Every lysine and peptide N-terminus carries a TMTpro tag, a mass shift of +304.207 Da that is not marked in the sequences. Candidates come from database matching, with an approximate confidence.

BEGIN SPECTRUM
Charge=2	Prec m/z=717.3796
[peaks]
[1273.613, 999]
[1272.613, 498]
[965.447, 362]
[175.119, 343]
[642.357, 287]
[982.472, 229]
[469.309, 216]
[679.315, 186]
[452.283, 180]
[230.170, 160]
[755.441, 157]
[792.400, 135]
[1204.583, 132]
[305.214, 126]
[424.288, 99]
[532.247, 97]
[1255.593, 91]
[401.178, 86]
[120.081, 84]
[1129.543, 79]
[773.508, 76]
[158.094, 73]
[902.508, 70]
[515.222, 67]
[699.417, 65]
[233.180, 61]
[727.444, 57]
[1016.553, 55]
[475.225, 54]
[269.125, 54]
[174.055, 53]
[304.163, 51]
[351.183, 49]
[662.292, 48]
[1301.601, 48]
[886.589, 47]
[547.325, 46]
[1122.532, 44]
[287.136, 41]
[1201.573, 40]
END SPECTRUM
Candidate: FW(kyn)LFGGNER - 0.90
Calculated monoisotopic mass: 1432.7424 Da
Precursor error: +1.6 ppm
Protein match: Glycine N-acyltransferase (Glyat, Q91XE0)
Location: 184-192
Stretches of unproven order: none
Peak assignments:
immonium F: 120.08
y_1-NH3: 158.09
y_1: 175.12
y_2-NH3: 287.14
y_2: 304.16
tag ion: 305.21
y_3-NH3: 401.18
a_1: 424.29
b_1: 452.28
y_4: 475.23
y_5-NH3: 515.22
y_5: 532.25
b_2: 642.36
y_6-NH3: 662.29
y_6: 679.32
a_3: 727.44
b_3: 755.44
y_7: 792.40
b_4: 902.51
y_8-NH3: 965.45
y_8: 982.47
b_6: 1016.55

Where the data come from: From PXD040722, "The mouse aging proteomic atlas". Species: Mus musculus. Sample details: strain: C57BL/6J; genotype: wild type; mixed in run: ages 6, 15, 24 and 30 months. The proteins were cleaved with trypsin. Measurements were performed with Orbitrap Fusion Lumos as the instrument.